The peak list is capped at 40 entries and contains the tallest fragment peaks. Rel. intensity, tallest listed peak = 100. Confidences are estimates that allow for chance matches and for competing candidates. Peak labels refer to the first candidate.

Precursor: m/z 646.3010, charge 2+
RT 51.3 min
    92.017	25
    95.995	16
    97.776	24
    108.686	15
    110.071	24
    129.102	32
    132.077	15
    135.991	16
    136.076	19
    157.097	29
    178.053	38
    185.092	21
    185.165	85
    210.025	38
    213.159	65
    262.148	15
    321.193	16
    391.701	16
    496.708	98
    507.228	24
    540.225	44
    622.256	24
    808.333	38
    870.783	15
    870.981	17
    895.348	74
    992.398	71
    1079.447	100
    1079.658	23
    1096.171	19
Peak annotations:
1079.45: y10
496.71: y9²⁺
185.17: a2
895.35: y8
992.40: y9
213.16: b2
540.23: y10²⁺
808.33: y7
157.10: int SP-CO
622.26: y5
507.23: y4
185.09: int SP
262.15: y2
Shortlist: {"LVSPSGEDMNSR": "99%"}
Molecular formula: C51H86N16O21S; Precursor mass error: +0.0 ppm; Explained intensity: 65%; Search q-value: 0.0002; Residues the ladder does not order: L1-V2, G6-E7, M9-N10, S11-R12

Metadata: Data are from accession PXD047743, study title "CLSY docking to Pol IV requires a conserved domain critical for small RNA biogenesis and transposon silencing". Source species: Arabidopsis thaliana. The sample: material: flowers, immunoprecipitated. Digestion enzyme: trypsin. Spectra from Q Exactive.